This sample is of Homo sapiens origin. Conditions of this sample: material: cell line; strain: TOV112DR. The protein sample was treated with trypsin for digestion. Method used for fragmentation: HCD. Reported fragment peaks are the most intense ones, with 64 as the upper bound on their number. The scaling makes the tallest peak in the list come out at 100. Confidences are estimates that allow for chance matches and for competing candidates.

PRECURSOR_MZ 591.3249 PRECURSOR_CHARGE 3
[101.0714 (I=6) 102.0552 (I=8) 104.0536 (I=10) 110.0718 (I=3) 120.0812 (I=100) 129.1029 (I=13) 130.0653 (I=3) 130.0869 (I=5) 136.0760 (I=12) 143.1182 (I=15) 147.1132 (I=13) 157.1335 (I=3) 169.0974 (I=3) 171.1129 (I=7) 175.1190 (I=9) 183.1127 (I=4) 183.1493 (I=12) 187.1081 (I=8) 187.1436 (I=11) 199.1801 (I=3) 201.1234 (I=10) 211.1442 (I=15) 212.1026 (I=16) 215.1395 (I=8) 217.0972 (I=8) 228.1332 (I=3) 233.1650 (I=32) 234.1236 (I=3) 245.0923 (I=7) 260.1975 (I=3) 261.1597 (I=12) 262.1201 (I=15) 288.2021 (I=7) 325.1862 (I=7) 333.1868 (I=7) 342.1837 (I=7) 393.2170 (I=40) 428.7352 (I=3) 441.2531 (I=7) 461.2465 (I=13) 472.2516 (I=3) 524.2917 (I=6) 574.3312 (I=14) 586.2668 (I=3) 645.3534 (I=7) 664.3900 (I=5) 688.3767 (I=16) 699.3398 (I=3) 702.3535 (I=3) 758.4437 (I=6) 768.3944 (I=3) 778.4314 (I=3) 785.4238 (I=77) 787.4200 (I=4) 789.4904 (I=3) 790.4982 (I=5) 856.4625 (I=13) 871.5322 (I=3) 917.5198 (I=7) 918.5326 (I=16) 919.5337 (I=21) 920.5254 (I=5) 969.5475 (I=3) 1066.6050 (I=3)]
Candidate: FNPIMVTLAPNIQTGR (0.99)
Mods: none; Precursor mass error: +4.4 ppm; Matched intensity: 64%; From protein: TGF-beta-activated kinase 1 and MAP3K7-binding protein 2 (TAB2, Q9NYJ8); Position in protein: 174-189; Precursor neutral mass: 1770.953 Da; Order not shown by the fragments: F1-N2, P3-I4, M5-T7, T14-G15
What each peak is: 175.12 is y(1) | 333.19 is y(3) | 461.25 is y(4) | 574.33 is y(5) | 688.38 is y(6) | 785.42 is y(7) | 393.22 is y(7)^2+ | 856.46 is y(8) | 428.74 is y(8)^2+ | 969.55 is y(9) | 262.12 is b(2) | 472.25 is b(4) | 768.39 is y(7)-17 | 245.09 is b(2)-17 | 586.27 is b(5)-17 | 234.12 is a(2) | 169.10 is int. AP | 183.11 is int. VT-18 | 183.15 is int. PI-28 | 187.14 is int. TL-28 | 201.12 is int. VT | 211.14 is int. PI | 212.10 is int. NP | 215.14 is int. TL | 228.13 is int. NI | 325.19 is int. NPI | 342.18 is int. PIM | 441.25 is int. PIMV | 101.07 is imm(Q) | 104.05 is imm(M) | 120.08 is imm(F)